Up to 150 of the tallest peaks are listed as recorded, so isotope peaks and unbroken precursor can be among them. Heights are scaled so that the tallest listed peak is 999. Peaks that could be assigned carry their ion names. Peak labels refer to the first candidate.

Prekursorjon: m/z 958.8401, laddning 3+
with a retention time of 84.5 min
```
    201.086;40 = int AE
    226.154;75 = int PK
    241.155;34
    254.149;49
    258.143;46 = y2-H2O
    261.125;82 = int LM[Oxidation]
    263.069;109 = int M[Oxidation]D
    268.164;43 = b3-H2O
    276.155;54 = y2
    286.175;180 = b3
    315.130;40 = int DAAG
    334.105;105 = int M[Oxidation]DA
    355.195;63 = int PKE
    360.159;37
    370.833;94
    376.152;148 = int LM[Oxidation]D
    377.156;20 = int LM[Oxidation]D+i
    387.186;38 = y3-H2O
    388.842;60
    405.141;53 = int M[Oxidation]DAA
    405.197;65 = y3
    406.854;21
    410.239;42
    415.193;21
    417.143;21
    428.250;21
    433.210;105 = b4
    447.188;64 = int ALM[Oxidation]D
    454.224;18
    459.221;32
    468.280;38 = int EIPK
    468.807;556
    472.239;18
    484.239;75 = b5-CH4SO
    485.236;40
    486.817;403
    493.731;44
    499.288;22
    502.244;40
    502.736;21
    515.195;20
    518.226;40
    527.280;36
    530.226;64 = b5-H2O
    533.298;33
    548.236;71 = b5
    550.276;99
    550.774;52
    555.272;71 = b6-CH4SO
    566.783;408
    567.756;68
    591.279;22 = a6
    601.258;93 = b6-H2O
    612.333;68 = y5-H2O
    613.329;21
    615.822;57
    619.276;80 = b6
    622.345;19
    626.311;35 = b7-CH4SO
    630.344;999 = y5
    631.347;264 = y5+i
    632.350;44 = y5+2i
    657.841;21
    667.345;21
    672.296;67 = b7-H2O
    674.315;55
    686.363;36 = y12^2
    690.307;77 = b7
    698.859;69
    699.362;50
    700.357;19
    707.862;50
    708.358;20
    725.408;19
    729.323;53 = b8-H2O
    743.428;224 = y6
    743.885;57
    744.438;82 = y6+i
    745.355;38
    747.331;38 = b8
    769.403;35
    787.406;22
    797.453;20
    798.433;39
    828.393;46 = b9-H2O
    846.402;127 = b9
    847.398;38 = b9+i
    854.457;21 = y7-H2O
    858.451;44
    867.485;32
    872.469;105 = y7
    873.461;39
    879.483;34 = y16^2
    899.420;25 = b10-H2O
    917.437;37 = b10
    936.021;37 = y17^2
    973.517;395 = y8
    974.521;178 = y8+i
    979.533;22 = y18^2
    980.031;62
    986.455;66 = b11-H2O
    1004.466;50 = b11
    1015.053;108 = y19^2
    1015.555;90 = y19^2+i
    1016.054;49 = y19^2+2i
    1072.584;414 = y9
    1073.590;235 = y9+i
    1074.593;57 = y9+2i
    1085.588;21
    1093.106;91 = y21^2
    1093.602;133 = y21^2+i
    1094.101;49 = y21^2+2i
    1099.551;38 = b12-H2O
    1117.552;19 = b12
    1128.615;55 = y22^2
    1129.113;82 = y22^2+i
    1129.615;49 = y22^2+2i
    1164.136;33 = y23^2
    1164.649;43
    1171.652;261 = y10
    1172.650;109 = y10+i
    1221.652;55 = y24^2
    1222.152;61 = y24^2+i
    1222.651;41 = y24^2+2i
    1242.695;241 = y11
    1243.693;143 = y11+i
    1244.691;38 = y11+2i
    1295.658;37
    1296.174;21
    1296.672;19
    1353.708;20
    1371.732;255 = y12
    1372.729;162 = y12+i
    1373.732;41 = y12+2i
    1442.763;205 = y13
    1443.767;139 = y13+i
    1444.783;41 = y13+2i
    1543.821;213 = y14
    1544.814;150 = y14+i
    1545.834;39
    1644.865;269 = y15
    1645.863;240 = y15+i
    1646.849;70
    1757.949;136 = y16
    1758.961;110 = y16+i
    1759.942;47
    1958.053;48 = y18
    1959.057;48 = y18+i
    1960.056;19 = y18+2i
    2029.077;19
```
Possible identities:
- TALM[Oxidation]DAAGVASLLTTAEAVVTEIPKEEK [high, 99%]
Modifications: oxidation on M4
Molecular formula: C124H212N30O45S
Calculated monoisotopic mass: 2873.4944 Da
Matched intensity: 73%
Bond coverage: 23 of 27
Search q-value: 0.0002
Measured neutral mass: 2873.498 Da
Order taken from the database: T1-L3, P24-K25, E27-K28

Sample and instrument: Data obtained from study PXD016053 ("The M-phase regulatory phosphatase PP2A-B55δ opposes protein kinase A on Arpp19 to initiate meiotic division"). Source species: Xenopus laevis. Protease used: trypsin. The mass spectrometer used for acquisition was Q Exactive Plus.